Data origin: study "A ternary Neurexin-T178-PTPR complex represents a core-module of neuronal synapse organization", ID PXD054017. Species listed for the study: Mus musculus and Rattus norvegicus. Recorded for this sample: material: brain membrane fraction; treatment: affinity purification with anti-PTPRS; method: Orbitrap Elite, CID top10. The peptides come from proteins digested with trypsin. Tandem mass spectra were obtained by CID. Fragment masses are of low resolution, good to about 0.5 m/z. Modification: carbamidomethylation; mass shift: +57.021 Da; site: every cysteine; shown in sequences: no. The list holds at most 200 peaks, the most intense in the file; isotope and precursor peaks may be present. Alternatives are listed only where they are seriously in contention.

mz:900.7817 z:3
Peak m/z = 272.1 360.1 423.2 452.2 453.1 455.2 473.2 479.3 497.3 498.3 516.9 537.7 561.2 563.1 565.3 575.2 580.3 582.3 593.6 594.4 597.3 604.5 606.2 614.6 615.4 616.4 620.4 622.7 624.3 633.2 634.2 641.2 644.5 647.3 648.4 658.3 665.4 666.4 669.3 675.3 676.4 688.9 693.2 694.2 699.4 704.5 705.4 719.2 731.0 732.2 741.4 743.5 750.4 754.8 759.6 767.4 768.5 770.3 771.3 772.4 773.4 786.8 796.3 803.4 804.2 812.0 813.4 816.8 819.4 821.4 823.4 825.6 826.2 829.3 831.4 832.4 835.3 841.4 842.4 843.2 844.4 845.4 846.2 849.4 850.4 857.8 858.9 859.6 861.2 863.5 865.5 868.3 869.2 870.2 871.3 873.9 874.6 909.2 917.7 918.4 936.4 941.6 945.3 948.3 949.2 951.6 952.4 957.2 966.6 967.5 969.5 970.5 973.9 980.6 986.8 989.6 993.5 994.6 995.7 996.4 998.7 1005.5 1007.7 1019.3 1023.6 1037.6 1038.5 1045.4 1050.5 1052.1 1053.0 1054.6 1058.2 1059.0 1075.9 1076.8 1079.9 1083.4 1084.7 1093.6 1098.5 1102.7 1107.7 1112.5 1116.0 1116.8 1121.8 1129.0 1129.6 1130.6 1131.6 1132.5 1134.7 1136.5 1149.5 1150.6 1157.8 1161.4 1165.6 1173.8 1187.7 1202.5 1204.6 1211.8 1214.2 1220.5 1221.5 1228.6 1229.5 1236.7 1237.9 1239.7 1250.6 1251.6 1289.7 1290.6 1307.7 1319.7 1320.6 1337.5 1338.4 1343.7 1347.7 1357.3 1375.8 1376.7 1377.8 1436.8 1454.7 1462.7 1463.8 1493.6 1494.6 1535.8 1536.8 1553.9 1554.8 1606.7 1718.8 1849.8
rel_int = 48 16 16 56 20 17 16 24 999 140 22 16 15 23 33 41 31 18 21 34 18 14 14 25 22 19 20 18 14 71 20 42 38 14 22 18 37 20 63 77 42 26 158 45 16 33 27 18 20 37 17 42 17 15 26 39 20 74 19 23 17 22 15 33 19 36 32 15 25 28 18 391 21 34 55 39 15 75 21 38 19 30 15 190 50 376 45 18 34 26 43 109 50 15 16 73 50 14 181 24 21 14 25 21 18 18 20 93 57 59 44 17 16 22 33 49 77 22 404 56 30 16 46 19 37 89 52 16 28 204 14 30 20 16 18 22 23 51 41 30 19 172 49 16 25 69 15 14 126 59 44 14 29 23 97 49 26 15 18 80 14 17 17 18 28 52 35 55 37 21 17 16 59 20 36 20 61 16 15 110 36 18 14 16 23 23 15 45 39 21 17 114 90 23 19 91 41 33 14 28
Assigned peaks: 272.1: y2, 452.2: b4-18, 453.1: b4-18 M+1, 497.3: y4, 498.3: y4 M+1, 669.3: y6, 693.2: b6-18, 767.4: y14^2+, 770.3: y7, 771.3: y7 M+1, 825.6: y24^3+, 841.4: y8, 842.4: y8 M+1, 845.4: y16^2+, 849.4: b8-18, 917.7: y18^2+, 936.4: b9-18, 957.2: b19-18^2+, 969.5: y9, 970.5: y9 M+1, 993.5: b10-18, 994.6: b10-18 M+1, 995.7: y20^2+, 1050.5: b11-18, 1052.1: y21^2+, 1102.7: b22^2+, 1129.6: y10, 1130.6: y10 M+1, 1149.5: b12-18, 1228.6: y11, 1229.5: y11 M+1, 1462.7: y13, 1463.8: y13 M+1, 1553.9: b16-18, 1554.8: b16-18 M+1
Rank 1: EPKDQIGVSGGVASFVCQATGDPKPR - 99%
Elemental formula: C115H186N34O39S; Calculated monoisotopic mass: 2699.3337 Da; Bond coverage: 15 of 25; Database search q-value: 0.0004; Observed mass: 2699.323 Da